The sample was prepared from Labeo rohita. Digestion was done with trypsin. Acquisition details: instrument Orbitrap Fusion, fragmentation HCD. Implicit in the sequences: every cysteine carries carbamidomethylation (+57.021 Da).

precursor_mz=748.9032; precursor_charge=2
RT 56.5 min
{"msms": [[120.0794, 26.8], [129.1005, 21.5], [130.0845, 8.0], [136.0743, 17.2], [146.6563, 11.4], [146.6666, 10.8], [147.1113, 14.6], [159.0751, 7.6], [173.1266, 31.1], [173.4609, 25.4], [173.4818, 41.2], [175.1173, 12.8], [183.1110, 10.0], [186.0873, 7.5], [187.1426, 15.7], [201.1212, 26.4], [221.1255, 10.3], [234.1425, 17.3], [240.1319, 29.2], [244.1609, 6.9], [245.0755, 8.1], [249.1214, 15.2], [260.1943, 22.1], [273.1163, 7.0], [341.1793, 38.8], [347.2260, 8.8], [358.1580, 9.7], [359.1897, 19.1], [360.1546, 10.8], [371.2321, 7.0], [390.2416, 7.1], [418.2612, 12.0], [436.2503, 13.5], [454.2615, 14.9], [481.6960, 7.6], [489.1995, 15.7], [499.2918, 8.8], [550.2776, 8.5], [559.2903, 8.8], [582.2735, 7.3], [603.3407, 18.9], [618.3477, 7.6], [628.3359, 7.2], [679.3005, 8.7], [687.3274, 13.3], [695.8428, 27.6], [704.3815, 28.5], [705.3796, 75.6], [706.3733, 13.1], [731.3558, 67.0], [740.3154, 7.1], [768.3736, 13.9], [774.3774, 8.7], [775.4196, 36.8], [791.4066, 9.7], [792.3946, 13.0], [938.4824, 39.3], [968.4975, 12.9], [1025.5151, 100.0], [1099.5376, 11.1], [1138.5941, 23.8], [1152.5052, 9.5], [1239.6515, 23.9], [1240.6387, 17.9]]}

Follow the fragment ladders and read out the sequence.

Precursor (2+) at m/z 748.9032: neutral mass 1495.792 Da.

y ions read from the C-terminal end; the starting point is water plus a proton (19.018):
y1 147.1113: +128.0935 = K
y2 234.1425: +87.0312 = S
y3 347.2260: +113.0835 = L/I
y4 418.2612: +71.0352 = A
y6 603.3407: +185.0795 = possibly A + N, or G + Q (order not shown)
y7 704.3815: +101.0408 = T
y8 775.4196: +71.0381 = A
y9 938.4824: +163.0628 = Y
y10 1025.5151: +87.0327 = S
y11 1138.5941: +113.0790 = L/I
y12 1239.6515: +101.0574 = T
The gap from the last y ion to the whole peptide (MH+) is 257.15, which corresponds to possibly E + K, or R + T (order not shown)

b series read N-terminus first; origin at a proton (1.007):
b2 159.0751: +158.0678 = possibly A + S, or G + T (order not shown)
b4 359.1897: +200.1146 = possibly L/I + S, or T + V (order not shown)

The complement of y 1239.6515 lies 99.08 from b 159.0751: V

Partial sequence: (158.0678 Da)VTLSYAT(185.0795 Da)ALSK. Mass does not tell L from I, so L stands for either.

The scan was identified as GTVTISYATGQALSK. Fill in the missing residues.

158.0678 Da is GT, whose residues add up to 158.069.
185.0795 Da is GQ, whose residues add up to 185.080.
The peptide's calculated mass is 1495.788 Da.

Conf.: confident
Annotated peaks:
y1 147.1113
y2 234.1425
y3 347.2260
y4 418.2612
y6 603.3407
y7 704.3815
y8 775.4196
y9 938.4824
y10 1025.5151
y11 1138.5941
y12 1239.6515
b2 159.0751
b4 359.1897
y1-H2O 129.1005
y1-NH3 130.0845
b3-H2O 240.1319
b4-H2O 341.1793
b5-H2O 454.2615
immonium Y 136.0743